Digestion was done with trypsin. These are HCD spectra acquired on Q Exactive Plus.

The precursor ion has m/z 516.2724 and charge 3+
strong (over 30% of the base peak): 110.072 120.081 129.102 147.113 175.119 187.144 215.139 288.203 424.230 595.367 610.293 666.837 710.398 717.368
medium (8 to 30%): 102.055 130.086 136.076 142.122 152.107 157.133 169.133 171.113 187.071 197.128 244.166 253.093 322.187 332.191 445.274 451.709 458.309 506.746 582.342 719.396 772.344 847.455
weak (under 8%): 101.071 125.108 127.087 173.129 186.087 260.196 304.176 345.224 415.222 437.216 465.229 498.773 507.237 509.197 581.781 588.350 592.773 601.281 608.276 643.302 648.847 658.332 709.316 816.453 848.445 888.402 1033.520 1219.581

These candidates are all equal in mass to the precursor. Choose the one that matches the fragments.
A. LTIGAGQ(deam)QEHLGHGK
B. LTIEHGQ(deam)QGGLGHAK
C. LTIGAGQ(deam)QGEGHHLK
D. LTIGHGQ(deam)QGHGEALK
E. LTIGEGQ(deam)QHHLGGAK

Answer: E (LTIGEGQ(deam)QHHLGGAK).

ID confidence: 85%
Other possibilities: LTIGEGQQ(deam)HHLGGAK, probability 10%
Labelled peaks for the first candidate: 424.230: y8++, 187.144: a2, 610.293: y12++, 129.102: y1-H2O, 110.072: immonium H, 666.837: y13++, 215.139: b2, 147.113: y1, 717.368: y14++, 130.086: y1-NH3, 332.191: y4, 197.128: b2-H2O, 847.455: y8, 445.274: y5, 171.113: internal IG, 719.396: y7, 102.055: immonium E, 187.071: internal GE, 582.342: y6, 581.781: y11++, 1033.520: y10, 1219.581: y12, 186.087: internal GGA, 601.281: y12-H2O++, 101.071: immonium Q